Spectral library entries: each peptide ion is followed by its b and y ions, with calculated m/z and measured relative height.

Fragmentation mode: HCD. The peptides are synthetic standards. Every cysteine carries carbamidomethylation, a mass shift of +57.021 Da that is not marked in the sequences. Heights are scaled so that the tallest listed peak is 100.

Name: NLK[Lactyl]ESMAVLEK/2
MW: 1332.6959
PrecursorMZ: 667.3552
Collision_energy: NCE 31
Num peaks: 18
147.113 33 y1
228.134 31 b2
276.155 22 y2
388.186 2 b6(2+)
389.239 34 y3
428.250 67 b3
488.308 34 y4
553.792 49 y9(2+)
557.293 6 b4
559.345 30 y5
610.334 4 y10(2+)
690.385 19 y6
775.365 1 b6
777.417 73 y7
846.403 4 b7
906.460 100 y8
1106.576 99 y9
1219.660 1 y10

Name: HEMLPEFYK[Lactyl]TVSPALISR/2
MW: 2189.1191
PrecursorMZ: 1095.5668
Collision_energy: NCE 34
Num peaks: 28
175.119 8 y1
262.151 4 y2
267.109 74 b2
375.235 4 y3
398.149 59 b3
488.319 2 y4
511.233 41 b4
559.356 1 y5
656.409 15 y6
737.329 5 b6
743.441 15 y7
840.454 2 y14(2+)
842.509 9 y8
884.397 4 b7
896.996 1 y15(2+)
943.557 18 y9
1047.460 3 b8
1143.673 17 y10
1247.577 2 b9
1306.737 17 y11
1348.624 1 b10
1447.693 2 b11
1453.805 14 y12
1534.725 1 b12
1582.848 6 y13
1679.900 100 y14
1792.984 10 y15
1924.025 13 y16

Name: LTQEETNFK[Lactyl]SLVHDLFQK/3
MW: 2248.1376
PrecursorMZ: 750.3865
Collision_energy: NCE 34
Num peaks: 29
147.113 34 y1
215.139 33 b2
268.166 3 y4(2+)
275.171 23 y2
343.198 6 b3
394.208 15 y6(2+)
422.240 32 y3
443.743 3 y7(2+)
472.240 8 b4
535.324 30 y4
543.801 16 y9(2+)
643.859 21 y10(2+)
650.351 38 y5
717.393 25 y11(2+)
774.414 27 y12(2+)
787.410 91 y6
824.938 30 y13(2+)
886.478 51 y7
889.460 18 y14(2+)
953.981 25 y15(2+)
963.442 3 b8
999.562 33 y8
1018.010 5 y16(2+)
1068.534 3 y17(2+)
1086.594 100 y9
1286.710 45 y10
1433.779 21 y11
1547.822 10 y12
1648.869 6 y13

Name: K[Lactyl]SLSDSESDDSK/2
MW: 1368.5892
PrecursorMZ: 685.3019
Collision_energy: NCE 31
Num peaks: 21
147.113 24 y1
234.145 46 y2
288.155 91 b2
349.172 22 y3
401.239 47 b3
464.199 16 y4
488.271 8 b4
551.231 28 y5
603.298 6 b5
612.249 1 b11(2+)
680.273 13 y6
690.330 2 b6
767.305 45 y7
819.373 1 b7
882.332 40 y8
906.405 1 b8
969.364 100 y9
1021.432 1 b9
1082.448 95 y10
1136.459 1 b10
1169.480 58 y11

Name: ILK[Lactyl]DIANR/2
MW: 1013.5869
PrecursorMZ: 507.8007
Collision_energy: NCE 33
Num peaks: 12
175.119 10 y1
227.175 9 b2
289.162 4 y2
360.199 15 y3
394.717 11 y6(2+)
427.292 6 b3
451.259 10 y7(2+)
473.283 35 y4
542.318 3 b4
588.310 68 y5
788.426 100 y6
901.510 30 y7